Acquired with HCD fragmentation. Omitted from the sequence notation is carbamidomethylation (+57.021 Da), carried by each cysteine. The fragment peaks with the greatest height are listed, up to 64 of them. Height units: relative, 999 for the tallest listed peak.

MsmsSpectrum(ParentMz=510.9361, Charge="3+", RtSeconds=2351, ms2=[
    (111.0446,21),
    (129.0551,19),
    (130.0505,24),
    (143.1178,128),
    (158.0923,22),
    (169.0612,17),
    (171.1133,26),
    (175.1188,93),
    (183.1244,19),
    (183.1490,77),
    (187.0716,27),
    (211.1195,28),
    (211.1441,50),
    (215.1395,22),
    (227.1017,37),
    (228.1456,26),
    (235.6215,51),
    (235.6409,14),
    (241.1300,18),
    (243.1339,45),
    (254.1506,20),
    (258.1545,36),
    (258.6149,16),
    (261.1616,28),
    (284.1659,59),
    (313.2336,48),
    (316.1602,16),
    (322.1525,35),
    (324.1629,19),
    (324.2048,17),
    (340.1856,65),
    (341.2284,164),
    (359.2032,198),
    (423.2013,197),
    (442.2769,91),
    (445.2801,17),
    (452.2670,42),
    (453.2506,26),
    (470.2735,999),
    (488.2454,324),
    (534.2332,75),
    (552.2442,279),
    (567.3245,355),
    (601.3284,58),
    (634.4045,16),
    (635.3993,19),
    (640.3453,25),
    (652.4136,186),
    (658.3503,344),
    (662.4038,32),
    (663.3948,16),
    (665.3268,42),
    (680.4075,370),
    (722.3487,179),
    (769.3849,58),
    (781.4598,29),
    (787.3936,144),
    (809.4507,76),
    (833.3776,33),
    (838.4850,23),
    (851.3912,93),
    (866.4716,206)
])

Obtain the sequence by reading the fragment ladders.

The neutral mass calculated from the precursor m/z 510.9361 and charge 3+ is 1529.786 Da.

y ions in order from the C-terminus, measured from water plus a proton (19.018):
y1 175.1188: +156.1010 = R
y2 322.1525: +147.0337 = M(+15.99)
y3 423.2013: +101.0488 = T
y4 552.2442: +129.0429 = E
y5 665.3268: +113.0826 = L/I
y6 722.3487: +57.0219 = G
y7 851.3912: +129.0425 = E
Whole peptide (MH+) minus the last y ion: 679.40 = a gap of unknown composition

b series, reading in from the N-terminus, initial value a proton (1.007):
b2 228.1456: +227.1383 = a gap that may be A + R, or L/I + N, or Q + V (this step gives no order)
b3 341.2284: +113.0828 = L/I
b4 470.2735: +129.0451 = E
b5 567.3245: +97.0510 = P
b6 680.4075: +113.0830 = L/I
b7 809.4507: +129.0432 = E
b8 866.4716: +57.0209 = G

Result: <227.1383>LEPLEGLETM[Oxidation]R, incomplete where a mass is shown. Leu and Ile weigh the same, so both are written L.

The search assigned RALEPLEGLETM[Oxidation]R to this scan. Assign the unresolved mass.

227.1383 Da is RA, whose residues add up to 227.138.
The whole peptide comes to 1529.787 Da, against 1529.786 measured.

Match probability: 99%
Identified fragments: 175.1188 [y(1)], 322.1525 [y(2)], 423.2013 [y(3)], 552.2442 [y(4)], 665.3268 [y(5)], 722.3487 [y(6)], 851.3912 [y(7)], 228.1456 [b(2)], 341.2284 [b(3)], 470.2735 [b(4)], 235.6409 [b(4)(2+)], 567.3245 [b(5)], 284.1659 [b(5)(2+)], 680.4075 [b(6)], 809.4507 [b(7)], 866.4716 [b(8)], 158.0923 [y(1)-NH3], 258.1545 [y(2)-CH4SO], 359.2032 [y(3)-CH4SO], 488.2454 [y(4)-CH4SO], 534.2332 [y(4)-H2O], 601.3284 [y(5)-CH4SO], 324.1629 [y(5)-H2O(2+)], 658.3503 [y(6)-CH4SO], 787.3936 [y(7)-CH4SO], 833.3776 [y(7)-H2O], 211.1195 [b(2)-NH3], 324.2048 [b(3)-NH3], 662.4038 [b(6)-H2O], 313.2336 [a(3)], 442.2769 [a(4)], 652.4136 [a(6)], 781.4598 [a(7)], 143.1178 [int GL-CO], 169.0612 [int EG-H2O], 171.1133 [int GL], 183.1490 [int PL-CO], 187.0716 [int EG], 211.1441 [int PL], 215.1395 [int LE-CO], 227.1017 [int EP], 243.1339 [int LE], 340.1856 [int LEP]